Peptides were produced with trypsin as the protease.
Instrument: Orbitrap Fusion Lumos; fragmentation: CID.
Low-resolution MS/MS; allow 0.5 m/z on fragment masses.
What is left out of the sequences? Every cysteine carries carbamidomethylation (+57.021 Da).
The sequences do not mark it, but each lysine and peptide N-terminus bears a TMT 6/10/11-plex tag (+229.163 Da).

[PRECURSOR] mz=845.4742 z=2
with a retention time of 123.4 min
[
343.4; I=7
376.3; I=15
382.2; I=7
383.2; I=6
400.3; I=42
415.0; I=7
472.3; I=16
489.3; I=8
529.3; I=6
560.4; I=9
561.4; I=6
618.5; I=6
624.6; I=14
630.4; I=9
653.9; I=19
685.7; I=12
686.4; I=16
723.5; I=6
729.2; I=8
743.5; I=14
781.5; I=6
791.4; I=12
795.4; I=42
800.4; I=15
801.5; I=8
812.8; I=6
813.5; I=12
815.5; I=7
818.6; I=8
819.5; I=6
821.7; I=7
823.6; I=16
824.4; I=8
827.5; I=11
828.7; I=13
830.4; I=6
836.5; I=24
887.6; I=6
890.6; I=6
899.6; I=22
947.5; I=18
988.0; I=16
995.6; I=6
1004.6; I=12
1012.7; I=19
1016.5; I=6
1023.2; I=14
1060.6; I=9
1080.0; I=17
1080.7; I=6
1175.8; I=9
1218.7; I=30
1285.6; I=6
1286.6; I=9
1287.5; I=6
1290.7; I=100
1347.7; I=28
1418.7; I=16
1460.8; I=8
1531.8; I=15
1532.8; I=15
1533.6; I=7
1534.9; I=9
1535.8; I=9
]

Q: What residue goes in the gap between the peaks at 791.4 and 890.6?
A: The difference is 99.2, which corresponds to valine (V), residue mass 99.1.

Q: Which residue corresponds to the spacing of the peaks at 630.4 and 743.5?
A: The difference is 113.1, which corresponds to leucine or isoleucine (L/I), residue mass 113.1.

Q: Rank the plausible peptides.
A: IEGTLGVLYDQPR
Match confidence: very strong

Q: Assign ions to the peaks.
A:
  343.4 b(1)
  382.2 y(3)-H2O
  400.3 y(3)
  472.3 b(2)
  529.3 b(3)
  630.4 b(4)
  743.5 b(5)
  791.4 y(6)
  800.4 b(6)
  801.5 b(6) 13C
  836.5 p-H2O^2+
  890.6 y(7)
  899.6 b(7)
  947.5 y(8)
  995.6 b(8)-NH3
  1012.7 b(8)
  1060.6 y(9)
  1175.8 b(9)
  1218.7 y(11)
  1290.7 b(10)
  1347.7 y(12)
  1418.7 b(11)

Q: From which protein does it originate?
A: Mediator of RNA polymerase II transcription subunit 12 (MED12, Q93074), residues 718 to 730.